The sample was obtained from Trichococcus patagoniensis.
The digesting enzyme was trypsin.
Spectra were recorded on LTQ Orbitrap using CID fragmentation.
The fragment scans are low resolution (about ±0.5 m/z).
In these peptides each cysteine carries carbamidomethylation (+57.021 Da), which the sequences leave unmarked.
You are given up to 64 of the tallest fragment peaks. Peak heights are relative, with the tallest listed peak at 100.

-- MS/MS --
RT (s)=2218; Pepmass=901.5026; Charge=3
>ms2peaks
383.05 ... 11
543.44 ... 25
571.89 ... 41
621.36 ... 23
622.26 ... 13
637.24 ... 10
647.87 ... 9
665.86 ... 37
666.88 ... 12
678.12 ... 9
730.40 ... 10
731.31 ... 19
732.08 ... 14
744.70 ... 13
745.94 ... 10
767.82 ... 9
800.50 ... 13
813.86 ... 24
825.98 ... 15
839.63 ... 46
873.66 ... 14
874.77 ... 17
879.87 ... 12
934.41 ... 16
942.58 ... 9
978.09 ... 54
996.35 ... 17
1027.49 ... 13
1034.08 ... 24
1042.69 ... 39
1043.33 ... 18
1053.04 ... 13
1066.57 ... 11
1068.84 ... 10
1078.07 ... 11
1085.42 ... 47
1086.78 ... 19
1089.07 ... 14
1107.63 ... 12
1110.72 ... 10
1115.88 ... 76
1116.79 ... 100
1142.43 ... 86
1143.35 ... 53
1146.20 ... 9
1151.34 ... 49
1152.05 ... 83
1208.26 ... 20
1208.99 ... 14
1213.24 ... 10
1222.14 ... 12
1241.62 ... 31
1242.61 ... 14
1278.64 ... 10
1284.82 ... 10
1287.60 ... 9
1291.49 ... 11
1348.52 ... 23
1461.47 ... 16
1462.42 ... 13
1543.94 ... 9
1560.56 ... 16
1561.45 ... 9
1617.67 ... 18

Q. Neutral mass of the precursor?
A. Using (m/z − 1.00728) × 3, the mass is 2701.486 Da.

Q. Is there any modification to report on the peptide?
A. No, nothing to report.

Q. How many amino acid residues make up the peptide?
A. Peptide length = 27 residues.

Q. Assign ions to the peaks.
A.
- y11, 1085.42
- y12 +G, 1142.43
- y12^2+, 571.89
- y13 +V, 1241.62
- y13^2+, 621.36
- y14^2+ +I, 678.12
- y17^2+ +LTG, 813.86
- y20^2+ +SNK, 978.09
- y21^2+ +E, 1042.69
- y22^2+ +F, 1115.88
- y23^2+ +A, 1152.05
- y24^2+ +L, 1208.26
- y25^3+ +T, 839.63
- b12, 1291.49
- b13 +G, 1348.52
- b14 +I, 1461.47
- b14^2+, 731.31
- b15 +V, 1560.56
- b16 +G, 1617.67
- b25^2+, 1222.14
- b26^2+ +L, 1278.64
- b4-H2O, 383.05
- b13-H2O^2+, 665.86
- b25-H2O^2+, 1213.24
- y19^2+ or b19-H2O^2+, 934.41
- y12 M+1, 1143.35
- y13 M+1, 1242.61
- b14 M+1, 1462.42
- b15 M+1, 1561.45

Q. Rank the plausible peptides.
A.
1. DATLAFESNKLTGIVGPNGAGKSTLLK, 99%

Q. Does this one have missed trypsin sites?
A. Yes, 2: after K10 and K22.

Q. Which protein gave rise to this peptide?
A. Iron/zinc/copper transport system ATP-binding protein (C8U37_10530, A0A2T5IMT5), residues 21 to 47.

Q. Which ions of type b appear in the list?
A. b12, b13, b14, b15, b16, b25 and b26.

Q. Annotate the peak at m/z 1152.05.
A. Peak at m/z 1152.05, assigned y23^2+: the last 23 residues (AFESNKLTGIVGPNGAGKSTLLK), charge 2+.